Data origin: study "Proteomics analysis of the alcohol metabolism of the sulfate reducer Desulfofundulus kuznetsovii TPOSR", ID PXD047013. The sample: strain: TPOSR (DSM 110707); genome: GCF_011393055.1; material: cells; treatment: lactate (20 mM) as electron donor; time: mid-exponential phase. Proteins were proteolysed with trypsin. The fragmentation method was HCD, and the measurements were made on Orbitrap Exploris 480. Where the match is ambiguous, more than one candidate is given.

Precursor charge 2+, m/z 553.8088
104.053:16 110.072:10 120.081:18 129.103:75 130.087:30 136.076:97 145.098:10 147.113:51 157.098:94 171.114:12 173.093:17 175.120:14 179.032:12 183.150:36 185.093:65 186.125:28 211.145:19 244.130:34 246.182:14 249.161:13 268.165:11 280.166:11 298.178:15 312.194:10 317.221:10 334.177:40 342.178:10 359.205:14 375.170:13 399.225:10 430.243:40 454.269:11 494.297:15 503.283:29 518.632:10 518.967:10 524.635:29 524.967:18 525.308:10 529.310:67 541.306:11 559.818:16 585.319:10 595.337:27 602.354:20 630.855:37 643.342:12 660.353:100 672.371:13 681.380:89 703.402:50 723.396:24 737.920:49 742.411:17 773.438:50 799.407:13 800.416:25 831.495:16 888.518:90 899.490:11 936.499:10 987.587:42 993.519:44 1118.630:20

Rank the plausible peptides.
IGYLMVAPSR (confident, 99%)

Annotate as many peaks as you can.
- 175.12: y1+
- 359.21: y3+
- 430.24: y4+
- 529.31: y5+
- 660.35: y6+
- 773.44: y7+
- 936.50: y8+
- 993.52: y9+
- 171.11: b2+
- 334.18: b3+
- 342.18: y3-NH3+
- 268.17: internal VAP
- 104.05: M immonium
- 136.08: Y immonium
Likely co-fragmented peptide: SPLTAAMVGKTVGEAVK [z=3] - y1+ 147.11, b2+ 185.09, y2+ 246.18, b3+ 298.18, y3+ 317.22, b4+ 399.23, y5+ 503.28, y6+ 602.35, y7+ 703.40, y8+ 831.50, y9+ 888.52, y10+ 987.59, y11+ 1118.63